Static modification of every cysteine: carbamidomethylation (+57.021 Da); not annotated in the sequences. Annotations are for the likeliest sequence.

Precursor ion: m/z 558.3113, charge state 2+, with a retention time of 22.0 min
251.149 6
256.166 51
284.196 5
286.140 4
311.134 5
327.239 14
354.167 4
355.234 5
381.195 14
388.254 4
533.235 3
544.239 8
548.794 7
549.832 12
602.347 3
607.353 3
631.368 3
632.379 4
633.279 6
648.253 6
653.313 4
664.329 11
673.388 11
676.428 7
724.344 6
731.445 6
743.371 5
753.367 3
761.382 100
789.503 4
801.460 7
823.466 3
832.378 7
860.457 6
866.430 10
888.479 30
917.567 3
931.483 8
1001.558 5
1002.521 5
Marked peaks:
* 664.33 = y6
* 761.38 = y7
* 381.20 = y7++
* 860.46 = y8
* 931.48 = y9
* 1002.52 = y10
* 256.17 = b3
* 355.23 = b4
* 743.37 = y7-H2O
* 327.24 = a4
* 544.24 = internal PPSFD
What it could be:
1) LAAVPPSFDAK | probable, 90%
Modifications: none
Molecular formula: C52H82N12O15
Calculated monoisotopic mass: 1114.6023 Da
Precursor mass error: +5.2 ppm
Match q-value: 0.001
Protein match: Aldehyde dehydrogenase (MXAN_6986, Q1CWX3)
Position in protein: 8-18
Taxon: Myxococcus xanthus
Measured neutral mass: 1114.608 Da
Residues whose order the peaks leave open: P6-K11

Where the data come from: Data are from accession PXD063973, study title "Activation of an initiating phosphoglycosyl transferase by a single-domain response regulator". Organism: Myxococcus xanthus DK 1622. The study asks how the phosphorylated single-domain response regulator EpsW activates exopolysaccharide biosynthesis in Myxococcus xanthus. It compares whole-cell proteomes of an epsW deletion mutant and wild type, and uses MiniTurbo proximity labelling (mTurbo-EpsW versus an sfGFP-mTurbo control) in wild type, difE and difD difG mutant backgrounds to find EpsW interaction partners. Peptides were produced with trypsin as the protease. Instrument and fragmentation method: Orbitrap Exploris 480, HCD.